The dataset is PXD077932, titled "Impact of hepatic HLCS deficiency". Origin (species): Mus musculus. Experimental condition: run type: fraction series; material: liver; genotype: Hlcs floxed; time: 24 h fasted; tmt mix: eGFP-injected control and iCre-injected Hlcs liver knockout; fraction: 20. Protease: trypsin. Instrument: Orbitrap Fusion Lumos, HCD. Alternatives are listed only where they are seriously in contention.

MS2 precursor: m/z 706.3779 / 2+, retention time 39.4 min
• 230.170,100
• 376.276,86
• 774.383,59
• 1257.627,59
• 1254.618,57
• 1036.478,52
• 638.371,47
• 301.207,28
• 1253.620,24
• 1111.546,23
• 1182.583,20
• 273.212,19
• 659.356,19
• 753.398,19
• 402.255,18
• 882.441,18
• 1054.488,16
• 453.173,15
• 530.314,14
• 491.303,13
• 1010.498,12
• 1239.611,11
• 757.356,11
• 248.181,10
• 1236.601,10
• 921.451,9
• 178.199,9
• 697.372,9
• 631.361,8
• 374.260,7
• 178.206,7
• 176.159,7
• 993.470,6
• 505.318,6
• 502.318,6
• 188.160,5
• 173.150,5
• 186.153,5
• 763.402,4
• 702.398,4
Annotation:
376.276 → y(1)+
491.303 → y(2)+
638.371 → y(3)+
753.398 → y(4)+
882.441 → y(5)+
1010.498 → y(6)+
1111.546 → y(7)+
301.207 → b(1)+
402.255 → b(2)+
530.314 → b(3)+
659.356 → b(4)+
774.383 → b(5)+
921.451 → b(6)+
1036.478 → b(7)+
993.470 → y(6)-NH3+
757.356 → b(5)-NH3+
273.212 → a(1)+
374.260 → a(2)+
502.318 → a(3)+
631.361 → a(4)+
697.372 → parent-H2O++
230.170 → intact tag
Proposed peptide: (tmt)-ATQEDFDK(tmt)
Assignment confidence: high
Mass error: +1.1 ppm; Matched intensity: 68%; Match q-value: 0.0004; From protein: Engulfment and cell motility protein 3 (Elmo3, Q8BYZ7); Protein positions: 459-466; Species: Mus musculus; Neutral mass: 1410.741 Da; Residues the ladder does not order: none